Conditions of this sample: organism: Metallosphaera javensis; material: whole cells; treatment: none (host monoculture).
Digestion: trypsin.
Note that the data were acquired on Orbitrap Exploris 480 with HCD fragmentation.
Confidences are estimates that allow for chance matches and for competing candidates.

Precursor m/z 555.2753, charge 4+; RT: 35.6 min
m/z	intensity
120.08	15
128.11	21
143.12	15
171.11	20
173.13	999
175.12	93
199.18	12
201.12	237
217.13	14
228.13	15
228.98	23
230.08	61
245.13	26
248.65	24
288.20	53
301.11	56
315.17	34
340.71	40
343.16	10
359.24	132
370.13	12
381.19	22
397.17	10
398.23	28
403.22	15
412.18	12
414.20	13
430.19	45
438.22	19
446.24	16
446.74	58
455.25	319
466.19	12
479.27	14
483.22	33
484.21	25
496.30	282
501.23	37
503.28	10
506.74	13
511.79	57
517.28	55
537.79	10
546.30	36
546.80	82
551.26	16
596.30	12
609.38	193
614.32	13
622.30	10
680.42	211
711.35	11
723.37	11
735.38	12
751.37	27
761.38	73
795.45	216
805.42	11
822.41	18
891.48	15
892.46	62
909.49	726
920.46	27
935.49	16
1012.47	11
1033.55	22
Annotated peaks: 175.12 -> y1 | 761.38 -> y7 | 381.19 -> y7++ | 171.11 -> b2 | 120.08 -> imm F | 143.12 -> a2 | 596.30 -> y11++
Top hit: VAIMANSPQDSPFVPSAHHGR - 60%
Precursor neutral mass: 2217.072 Da
Likely interfering peptide: SINDALHALR, charge 2, m/z 555.31; its peaks: 201.12 -> b2 | 288.20 -> y2 | 315.17 -> b3 | 359.24 -> y3 | 430.19 -> b4 | 496.30 -> y4 | 501.23 -> b5 | 609.38 -> y5 | 614.32 -> b6 | 680.42 -> y6 | 751.37 -> b7 | 795.45 -> y7 | 822.41 -> b8 | 909.49 -> y8 | 935.49 -> b9